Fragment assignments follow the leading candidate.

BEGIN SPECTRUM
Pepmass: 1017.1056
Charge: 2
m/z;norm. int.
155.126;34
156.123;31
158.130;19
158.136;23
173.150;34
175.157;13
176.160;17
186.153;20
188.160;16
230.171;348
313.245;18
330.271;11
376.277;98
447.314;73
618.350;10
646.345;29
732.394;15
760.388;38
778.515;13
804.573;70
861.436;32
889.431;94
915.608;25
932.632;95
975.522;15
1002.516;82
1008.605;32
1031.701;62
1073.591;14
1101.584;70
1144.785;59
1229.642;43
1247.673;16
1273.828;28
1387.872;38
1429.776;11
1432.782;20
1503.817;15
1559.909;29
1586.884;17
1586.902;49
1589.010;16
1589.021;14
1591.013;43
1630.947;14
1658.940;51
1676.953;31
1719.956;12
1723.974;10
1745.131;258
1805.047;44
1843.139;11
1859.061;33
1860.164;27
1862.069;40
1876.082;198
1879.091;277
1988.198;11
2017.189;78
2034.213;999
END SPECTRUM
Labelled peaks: y1+ +K[TMT6plex] = 376.28, y2+ +A = 447.31, y3+ +K[TMT6plex] = 804.57, y4+ +Q = 932.63, y5+ +V = 1031.70, y6+ +L = 1144.79, y7+ +E = 1273.83, y8+ +N = 1387.87, y9+ +K[TMT6plex] = 1745.13, y10+ +D = 1860.16, b3+ +[Acetyl]-MDK[TMT6plex] = 646.35, b4+ +N = 760.39, b5+ +E = 889.43, b6+ +L = 1002.52, b7+ +V = 1101.58, b8+ +Q = 1229.64, b9+ +K[TMT6plex] = 1586.90, y4-NH3+ = 915.61, y10-NH3+ = 1843.14, a3+ = 618.35, a4+ = 732.39, a5+ = 861.44, a7+ = 1073.59, intact tag = 230.17
Best match: [Acetyl]-MDK[TMT6plex]NELVQK[TMT6plex]AK[TMT6plex]
Est. probability: 0.99
Runners-up: none found
Theoretical neutral mass: 2032.1959 Da | Error: +0.4 ppm | Bonds covered: 10 of 10 | Order not shown by the fragments: none

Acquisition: The sample originates from Homo sapiens. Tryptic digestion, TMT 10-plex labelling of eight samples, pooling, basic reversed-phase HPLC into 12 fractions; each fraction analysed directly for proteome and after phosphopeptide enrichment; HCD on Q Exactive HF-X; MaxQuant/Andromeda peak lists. Experimental condition: strain: iPSC line with NKX2-1 GFP and SFTPC tdTomato reporters; material: iPSC-derived alveolar epithelial type 2 cells; genotype: doxycycline-inducible KRAS G12D in AAVS1; extract: whole proteome; tmt mix: doxycycline vs vehicle. Proteins were proteolysed with trypsin. Which instrument? Q Exactive HF-X. Multiply charged fragments may be listed at their singly charged m/z, since the data were charge-deconvoluted.